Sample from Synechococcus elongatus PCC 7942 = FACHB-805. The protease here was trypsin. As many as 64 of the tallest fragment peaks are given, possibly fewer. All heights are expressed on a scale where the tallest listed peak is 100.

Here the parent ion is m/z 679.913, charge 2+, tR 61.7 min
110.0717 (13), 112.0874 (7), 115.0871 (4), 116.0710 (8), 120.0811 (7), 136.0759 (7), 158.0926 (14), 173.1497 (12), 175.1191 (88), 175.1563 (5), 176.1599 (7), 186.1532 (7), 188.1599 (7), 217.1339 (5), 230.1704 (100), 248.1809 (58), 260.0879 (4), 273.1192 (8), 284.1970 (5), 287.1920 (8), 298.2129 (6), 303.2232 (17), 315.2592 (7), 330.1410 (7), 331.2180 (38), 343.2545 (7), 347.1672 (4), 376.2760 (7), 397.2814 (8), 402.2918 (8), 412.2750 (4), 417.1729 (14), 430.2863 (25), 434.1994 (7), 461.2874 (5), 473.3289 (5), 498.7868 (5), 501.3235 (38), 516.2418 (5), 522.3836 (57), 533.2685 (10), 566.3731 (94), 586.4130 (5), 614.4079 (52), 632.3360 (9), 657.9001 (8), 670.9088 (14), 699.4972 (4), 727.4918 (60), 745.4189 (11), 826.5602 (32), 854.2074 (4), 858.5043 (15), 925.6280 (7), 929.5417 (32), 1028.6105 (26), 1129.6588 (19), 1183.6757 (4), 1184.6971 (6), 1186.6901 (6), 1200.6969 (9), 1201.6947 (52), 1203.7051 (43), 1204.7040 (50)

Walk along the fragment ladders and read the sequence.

A neutral mass of 1357.811 Da follows from the precursor at m/z 679.913 with charge 2+.

y ladder, starting at 19.018 for water plus a proton, read from the C-terminus:
y1 175.1191: +156.1013 = R
y3 347.1672: +172.0481 = a gap (could be D + G, in either order)
y4 434.1994: +87.0322 = S
y5 533.2685: +99.0691 = V
y6 632.3360: +99.0675 = V
y7 745.4189: +113.0829 = L/I
y8 858.5043: +113.0854 = L/I
y9 929.5417: +71.0374 = A
y10 1028.6105: +99.0688 = V
Step from the last y ion to MH+: 330.21 = T with the terminal +229.16

b ladder, read from the N-terminal end, beginning with a proton (1.007):
b1 331.2180: +330.2107 = T with the terminal +229.16
b2 430.2863: +99.0683 = V
b3 501.3235: +71.0372 = A
b4 614.4079: +113.0844 = L/I
b5 727.4918: +113.0839 = L/I
b6 826.5602: +99.0684 = V
b7 925.6280: +99.0678 = V

From these steps alone: [+229.1629]-TVALLVVS(172.0481 Da)R. Mass does not tell L from I, so L stands for either.

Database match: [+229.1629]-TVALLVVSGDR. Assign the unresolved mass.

The gap of 172.0481 is GD, calculated 172.048.
Peptide mass: 1357.813 Da (calculated).

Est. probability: 0.99
Assignments: {"y1": 175.1191, "y3": 347.1672, "y4": 434.1994, "y5": 533.2685, "y6": 632.3360, "y7": 745.4189, "y8": 858.5043, "y9": 929.5417, "y10": 1028.6105, "b1": 331.2180, "b2": 430.2863, "b3": 501.3235, "b4": 614.4079, "b5": 727.4918, "b6": 826.5602, "b7": 925.6280, "y1-NH3": 158.0926, "y2-NH3": 273.1192, "y3-NH3": 330.1410, "y4-NH3": 417.1729, "y5-NH3": 516.2418, "b2-H2O": 412.2750, "a1": 303.2232, "a2": 402.2918, "a3": 473.3289, "a4": 586.4130, "a5": 699.4972, "p-H2O++": 670.9088, "internal-SGD": 260.0879, "internal-VAL": 284.1970, "internal-ALL": 298.2129, "internal-VALL": 397.2814, "Imm-R-NH3": 112.0874, "tag ion": 230.1704}